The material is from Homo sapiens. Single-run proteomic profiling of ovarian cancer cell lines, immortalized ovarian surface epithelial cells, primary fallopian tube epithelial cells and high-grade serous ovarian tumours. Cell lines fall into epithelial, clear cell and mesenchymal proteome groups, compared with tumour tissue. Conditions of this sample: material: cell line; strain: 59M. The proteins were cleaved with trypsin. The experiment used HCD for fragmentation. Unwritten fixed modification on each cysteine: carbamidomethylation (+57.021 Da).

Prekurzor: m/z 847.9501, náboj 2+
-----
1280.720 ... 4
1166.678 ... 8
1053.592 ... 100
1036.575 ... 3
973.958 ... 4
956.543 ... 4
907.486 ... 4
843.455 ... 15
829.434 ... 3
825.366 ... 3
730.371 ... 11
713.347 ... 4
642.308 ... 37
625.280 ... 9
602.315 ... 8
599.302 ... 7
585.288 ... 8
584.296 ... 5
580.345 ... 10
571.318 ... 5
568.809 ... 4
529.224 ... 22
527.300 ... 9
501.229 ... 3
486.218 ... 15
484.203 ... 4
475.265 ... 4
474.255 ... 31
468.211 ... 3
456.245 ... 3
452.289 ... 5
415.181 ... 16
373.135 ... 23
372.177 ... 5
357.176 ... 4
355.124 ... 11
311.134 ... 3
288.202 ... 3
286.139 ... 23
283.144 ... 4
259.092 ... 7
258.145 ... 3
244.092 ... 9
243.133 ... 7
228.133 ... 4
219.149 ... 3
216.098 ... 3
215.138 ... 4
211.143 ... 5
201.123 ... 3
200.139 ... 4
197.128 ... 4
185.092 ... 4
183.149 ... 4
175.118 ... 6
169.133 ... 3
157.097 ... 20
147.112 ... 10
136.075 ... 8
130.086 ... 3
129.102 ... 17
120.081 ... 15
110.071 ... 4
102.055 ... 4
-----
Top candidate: [+43.0058]-LEENLPILQQPTEK, high, 99%
Modifications: carbamylation on the N-terminus
Monoisotopic mass: 1693.8887 Da
Share of listed intensity explained: 80%
Bond coverage: 11 of 13
Protein match: Perilipin-3 (PLIN3, O60664)
Position in protein: 103-116
Neutral mass: 1693.886 Da
What each peak is:
147.112  y1
474.255  y4
602.315  y5
730.371  y6
843.455  y7
956.543  y8
1053.592  y9
527.300  y9^2+
1166.678  y10
1280.720  y11
157.097  b1
286.139  b2
415.181  b3
529.224  b4
642.308  b5
130.086  y1-NH3
456.245  y4-H2O
585.288  y5-NH3
713.347  y6-NH3
1036.575  y9-NH3
625.280  b5-NH3
129.102  a1
258.145  a2
501.229  a4
183.149  int. LP-CO
200.139  int. NL-CO
211.143  int. LP
216.098  int. EN-CO
228.133  int. NL
244.092  int. EN
259.092  int. EE
355.124  int. EEN-H2O
357.176  int. ENL
373.135  int. EEN
452.289  int. PILQ
486.218  int. EENL
580.345  int. PILQQ
102.055  E immonium